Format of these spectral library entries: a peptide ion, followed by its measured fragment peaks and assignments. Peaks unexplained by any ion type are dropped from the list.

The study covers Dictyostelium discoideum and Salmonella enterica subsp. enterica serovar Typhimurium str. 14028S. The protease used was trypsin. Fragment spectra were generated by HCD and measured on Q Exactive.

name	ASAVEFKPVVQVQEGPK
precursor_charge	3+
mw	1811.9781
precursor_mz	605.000
[101.071, 4] "Imm-Q"
[120.081, 7] "Imm-F"
[129.102, 100] "y1-H2O"
[131.081, 24] "a2"
[141.065, 12] "b2-H2O"
[143.117, 25] "internal AV-CO"
[159.076, 23] "b2"
[169.133, 7] "internal PV-CO"
[171.112, 13] "internal AV"
[197.128, 8] "internal PV"
[201.123, 8] "internal VE-CO"
[212.102, 60] "b3-H2O"
[228.134, 5] "internal VQ"
[229.118, 15] "internal VE"
[230.112, 16] "b3"
[244.164, 5] "y2"
[276.170, 29] "internal FK"
[300.154, 10] "internal AVE"
[301.186, 28] "y3"
[329.181, 6] "b4"
[384.204, 4] "y7-H2O++"
[430.228, 8] "y4"
[540.804, 17] "y10++"
[558.286, 13] "y5"
[657.354, 24] "y6"
[678.386, 6] "y12++"
[678.887, 7] "y12++ isotope"
[733.900, 14] "y13-H2O++"
[742.906, 11] "y13++"
[768.385, 8] "y7-NH3"
[785.413, 22] "y7"
[792.440, 12] "y14++"
[827.959, 6] "y15++"
[828.459, 8] "y15++ isotope"
[884.480, 18] "y8"
[983.547, 5] "y9"
[1063.583, 6] "y10-NH3"
[1080.600, 90] "y10"
[1208.702, 4] "y11"
Probability correct: 99%

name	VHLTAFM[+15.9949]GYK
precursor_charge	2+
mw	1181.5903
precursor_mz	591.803
[110.071, 28] "Imm-H"
[120.081, 10] "Imm-F"
[129.102, 12] "y1-H2O"
[136.075, 13] "Imm-Y"
[147.112, 9] "y1"
[209.139, 22] "a2"
[237.134, 100] "b2"
[350.217, 23] "b3"
[367.196, 9] "y3"
[510.268, 22] "y9-CH4SO++"
[514.231, 5] "y4"
[533.262, 9] "y9-H2O++"
[542.267, 26] "y9++"
[559.798, 4] "parent-CH4SO++"
[597.301, 6] "y5-CH4SO"
[668.337, 7] "y6-CH4SO"
[732.332, 5] "y6"
[769.385, 25] "y7-CH4SO"
[833.384, 30] "y7"
[882.468, 42] "y8-CH4SO"
[928.453, 2] "y8-H2O"
[946.467, 33] "y8"
Probability correct: 99%

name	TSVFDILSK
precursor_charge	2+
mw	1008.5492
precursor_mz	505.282
[120.080, 39] "Imm-F"
[129.102, 17] "y1-H2O"
[130.086, 8] "y1-NH3"
[147.112, 17] "y1"
[159.113, 20] "internal SV-CO"
[161.091, 77] "a2"
[171.076, 17] "b2-H2O"
[187.108, 8] "internal SV"
[189.086, 62] "b2"
[201.122, 7] "internal LS"
[216.134, 6] "y2-H2O"
[229.118, 5] "internal DI"
[234.143, 48] "y2"
[263.101, 4] "internal FD"
[270.143, 28] "b3-H2O"
[347.227, 34] "y3"
[362.169, 18] "internal VFD"
[376.184, 27] "internal FDI"
[460.310, 28] "y4"
[489.269, 8] "internal FDIL"
[575.332, 37] "y5"
[722.404, 100] "y6"
[821.468, 51] "y7"
Probability correct: 99%